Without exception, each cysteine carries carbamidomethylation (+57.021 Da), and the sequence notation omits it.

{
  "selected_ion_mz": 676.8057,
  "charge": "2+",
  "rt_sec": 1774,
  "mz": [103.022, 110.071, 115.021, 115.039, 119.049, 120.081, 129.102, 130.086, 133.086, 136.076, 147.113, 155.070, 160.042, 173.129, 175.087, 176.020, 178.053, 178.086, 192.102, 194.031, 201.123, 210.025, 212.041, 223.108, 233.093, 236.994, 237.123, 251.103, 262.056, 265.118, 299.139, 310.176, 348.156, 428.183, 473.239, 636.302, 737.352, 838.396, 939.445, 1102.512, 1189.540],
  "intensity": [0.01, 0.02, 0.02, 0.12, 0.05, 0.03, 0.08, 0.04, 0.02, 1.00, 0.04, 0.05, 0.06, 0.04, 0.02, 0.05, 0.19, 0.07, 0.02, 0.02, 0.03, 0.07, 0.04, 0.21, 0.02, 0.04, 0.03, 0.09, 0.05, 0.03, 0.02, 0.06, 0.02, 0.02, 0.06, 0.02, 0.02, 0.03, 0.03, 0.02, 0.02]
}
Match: YSYTTTYYYK
Confidence: 99%
Theoretical neutral mass: 1351.5972 Da; Cleavages seen: 9 of 9; Measured neutral mass: 1351.597 Da; Residues whose order the peaks leave open: none
Fragment assignments:
- y1-H2O, 129.10
- y1-NH3, 130.09
- Y immonium, 136.08
- y1, 147.11
- a2, 223.11
- b2-H2O, 233.09
- int YT-CO, 237.12
- b2, 251.10
- int YT, 265.12
- y2, 310.18
- int TYY, 428.18
- y3, 473.24
- y4, 636.30
- y5, 737.35
- y6, 838.40
- y7, 939.45
- y8, 1102.51
- y9, 1189.54

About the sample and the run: Species: Macrostomum lignano. Experimental condition: strain: DV1; material: adhesive footprints. Digestion of the proteins employed trypsin. Which instrument and fragmentation? Q Exactive and HCD.